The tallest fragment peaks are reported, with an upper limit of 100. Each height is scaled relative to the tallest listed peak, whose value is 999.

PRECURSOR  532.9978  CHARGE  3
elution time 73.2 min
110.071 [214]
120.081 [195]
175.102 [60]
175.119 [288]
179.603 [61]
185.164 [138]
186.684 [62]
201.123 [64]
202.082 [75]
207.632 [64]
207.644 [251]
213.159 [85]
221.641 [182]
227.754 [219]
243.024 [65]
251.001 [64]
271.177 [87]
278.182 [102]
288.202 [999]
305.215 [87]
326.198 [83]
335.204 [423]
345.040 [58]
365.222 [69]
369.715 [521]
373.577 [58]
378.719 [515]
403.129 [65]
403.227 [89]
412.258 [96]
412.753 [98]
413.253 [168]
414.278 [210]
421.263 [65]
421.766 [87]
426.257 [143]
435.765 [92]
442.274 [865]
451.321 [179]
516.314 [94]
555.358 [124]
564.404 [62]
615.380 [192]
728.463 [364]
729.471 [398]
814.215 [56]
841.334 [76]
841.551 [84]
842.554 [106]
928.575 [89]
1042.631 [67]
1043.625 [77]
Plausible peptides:
1. (tmtpro)-HLNSILVLDLR (99%)
Chemical formula: C66[13C]7H126N18[15N]2O19; Bonds covered: 10 of 10; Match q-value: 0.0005; Organism: Homo sapiens; Observed mass: 1595.972 Da; Order not shown by the fragments: none
What each peak is: y1 175.12 | y2 288.20 | y3 403.23 | y4 516.31 | y5 615.38 | y6 728.46 | y7 841.55 | y8 928.58 | y9 1042.63 | b1 442.27 | b1^2 221.64 | b2 555.36 | b2^2 278.18 | b3^2 335.20 | b4^2 378.72 | y2-NH3 271.18 | b3-H2O^2 326.20 | b4-H2O^2 369.72 | b5-H2O^2 426.26 | a1 414.28 | LV-CO internal 185.16 | SI internal 201.12 | NS internal 202.08 | LV internal 213.16 | immonium H 110.07 | whole tag 305.22 | y9 M+1 1043.63

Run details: Source species: Homo sapiens. The sample: material: cells. Cleaved with trypsin. Fragment ions were generated by HCD.